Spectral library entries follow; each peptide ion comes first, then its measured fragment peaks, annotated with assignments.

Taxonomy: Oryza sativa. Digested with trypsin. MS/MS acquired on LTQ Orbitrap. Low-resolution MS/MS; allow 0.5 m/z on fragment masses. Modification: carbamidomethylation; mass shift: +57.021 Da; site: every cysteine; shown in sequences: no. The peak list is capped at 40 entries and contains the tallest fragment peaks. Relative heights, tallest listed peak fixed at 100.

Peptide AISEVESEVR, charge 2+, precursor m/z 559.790
    185.0;7 = b2
    274.2;12 = y2
    383.3;6 = b4-H2O
    401.0;7 = b4
    403.1;10 = y3
    449.6;5
    458.2;7
    458.9;12
    459.9;5
    467.6;35 = y8++
    472.3;7
    482.0;9 = b5-H2O
    490.3;24 = y4
    500.1;25 = b5
    541.6;12
    543.4;6
    547.3;22
    548.0;5
    550.7;86 = prec-H2O++
    619.4;71 = y5
    629.2;18 = b6
    631.1;10
    658.3;12
    659.5;9
    716.1;8 = b7
    716.8;7
    717.7;5
    718.5;29 = y6
    743.2;14
    744.5;5
    752.3;18
    753.0;13
    827.1;7 = b8-H2O
    845.2;9 = b8
    847.3;13 = y7
    886.9;6
    916.4;9 = y8-H2O or a9
    933.8;25
    934.5;100 = y8
    944.2;15 = b9
ID confidence: 99%

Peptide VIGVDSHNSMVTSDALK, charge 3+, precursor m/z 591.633
    185.2;2
    213.1;2 = b2
    483.0;2
    506.8;1
    520.7;3 = b10++
    533.3;1
    562.0;1
    570.2;4 = b11++
    570.9;2
    634.3;7 = y6
    635.5;2 = y6 isotope
    645.6;2 = y12++
    694.2;1
    702.9;5 = y13++
    703.6;4
    733.4;6 = y7
    734.5;2 = y7 isotope
    752.6;2
    771.8;4 = y15-H2O++
    772.6;7
    781.2;100 = y15++
    813.9;1
    837.4;1
    838.1;2
    1040.5;2 = b10
ID confidence: 99%

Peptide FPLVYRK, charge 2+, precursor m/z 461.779
    183.3;3
    185.1;2
    211.1;3
    217.2;8 = a2
    245.1;10 = b2
    303.3;3 = y2
    310.1;3
    320.4;2
    321.2;2
    324.3;5
    338.3;11
    339.8;16 = y5++
    340.5;2
    358.2;7 = b3
    379.5;5
    388.4;100 = y6++
    389.5;2
    397.7;19
    398.3;3
    418.5;2
    428.5;3
    429.3;7 = a4
    437.4;4
    444.4;4
    448.3;2 = y3-H2O
    452.8;28 = prec-H2O++
    453.5;5
    466.4;5 = y3
    550.4;7
    565.4;35 = y4
    566.5;3 = y4 isotope
    568.8;2
    577.4;7
    647.5;3
    660.6;2
    678.5;55 = y5
    679.5;6 = y5 isotope
    775.5;7 = y6
    776.5;8 = b6
    794.5;11
ID confidence: 99%